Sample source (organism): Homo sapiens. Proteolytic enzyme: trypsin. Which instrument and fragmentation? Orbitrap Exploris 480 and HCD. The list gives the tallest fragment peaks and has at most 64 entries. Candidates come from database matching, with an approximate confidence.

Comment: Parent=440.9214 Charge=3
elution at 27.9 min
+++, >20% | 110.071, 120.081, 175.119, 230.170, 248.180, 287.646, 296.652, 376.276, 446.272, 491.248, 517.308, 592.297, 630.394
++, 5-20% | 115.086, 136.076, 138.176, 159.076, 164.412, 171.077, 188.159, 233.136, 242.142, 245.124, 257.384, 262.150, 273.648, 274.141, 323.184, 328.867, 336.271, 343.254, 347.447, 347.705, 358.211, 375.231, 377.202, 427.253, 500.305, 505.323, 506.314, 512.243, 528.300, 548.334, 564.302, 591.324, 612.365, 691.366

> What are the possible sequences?
* (tmt)-M(ox)NTVIAALSR: almost certain, 99%

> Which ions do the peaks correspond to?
{"y1": 175.12, "tag ion": 230.17, "y2-NH3": 245.12, "y2": 262.15, "y3-NH3": 358.21, "y3": 375.23, "b1": 377.20, "b2-CH4SO": 427.25, "y4": 446.27, "b2": 491.25, "y5": 517.31, "b3-CH4SO": 528.30, "a3": 564.30, "b3": 592.30, "y6": 630.39, "b4": 691.37}

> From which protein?
Corticosteroid-binding globulin (SERPINA6, P08185), residues 273 to 282.